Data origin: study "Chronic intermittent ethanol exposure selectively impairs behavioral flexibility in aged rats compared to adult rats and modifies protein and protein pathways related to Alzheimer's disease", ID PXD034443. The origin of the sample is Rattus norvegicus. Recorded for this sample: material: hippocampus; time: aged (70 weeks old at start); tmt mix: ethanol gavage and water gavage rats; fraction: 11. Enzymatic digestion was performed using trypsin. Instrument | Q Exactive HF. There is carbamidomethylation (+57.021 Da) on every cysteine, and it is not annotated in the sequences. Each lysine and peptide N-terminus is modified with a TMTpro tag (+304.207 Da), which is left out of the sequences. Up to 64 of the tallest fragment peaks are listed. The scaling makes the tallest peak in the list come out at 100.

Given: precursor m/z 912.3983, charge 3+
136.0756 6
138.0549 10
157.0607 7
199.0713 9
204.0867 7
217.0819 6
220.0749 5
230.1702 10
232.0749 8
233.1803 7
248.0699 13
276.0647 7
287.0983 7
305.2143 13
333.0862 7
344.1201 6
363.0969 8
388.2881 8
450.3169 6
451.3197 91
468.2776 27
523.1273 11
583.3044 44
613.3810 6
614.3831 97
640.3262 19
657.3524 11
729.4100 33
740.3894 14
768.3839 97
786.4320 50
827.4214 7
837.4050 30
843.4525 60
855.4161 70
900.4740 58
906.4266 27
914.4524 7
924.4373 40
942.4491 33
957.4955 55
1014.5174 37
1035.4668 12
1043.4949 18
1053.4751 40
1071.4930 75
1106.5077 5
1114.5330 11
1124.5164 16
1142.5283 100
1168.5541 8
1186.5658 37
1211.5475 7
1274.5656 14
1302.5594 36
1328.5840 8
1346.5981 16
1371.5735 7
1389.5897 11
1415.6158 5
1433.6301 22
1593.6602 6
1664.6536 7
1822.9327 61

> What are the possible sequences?
YDGQSSEACSCDGGGGGGDYK [99%]

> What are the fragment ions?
{"136.0756": "imm(Y)", "199.0713": "int. SE-H2O", "217.0819": "int. SE", "220.0749": "int. CS-CO", "232.0749": "int. AC", "248.0699": "int. CS", "276.0647": "int. CD", "287.0983": "int. DGGG", "305.2143": "intact tag", "333.0862": "int. CDG", "363.0969": "int. SCD", "451.3197": "y1", "468.2776": "b1", "523.1273": "int. CSCD", "583.3044": "b2", "614.3831": "y2", "640.3262": "b3", "729.4100": "y3", "740.3894": "a4", "768.3839": "b4", "786.4320": "y4", "827.4214": "a5", "837.4050": "b5-H2O", "843.4525": "y5", "855.4161": "b5", "900.4740": "y6", "914.4524": "a6", "924.4373": "b6-H2O", "942.4491": "b6", "957.4955": "y7", "1014.5174": "y8", "1043.4949": "a7", "1053.4751": "b7-H2O", "1071.4930": "b7", "1114.5330": "a8", "1124.5164": "b8-H2O", "1142.5283": "b8", "1168.5541": "y10-H2O", "1186.5658": "y10", "1274.5656": "a9", "1302.5594": "b9", "1328.5840": "y11-H2O", "1346.5981": "y11", "1371.5735": "b10-H2O", "1389.5897": "b10", "1415.6158": "y12-H2O", "1433.6301": "y12", "1593.6602": "y13", "1664.6536": "b12"}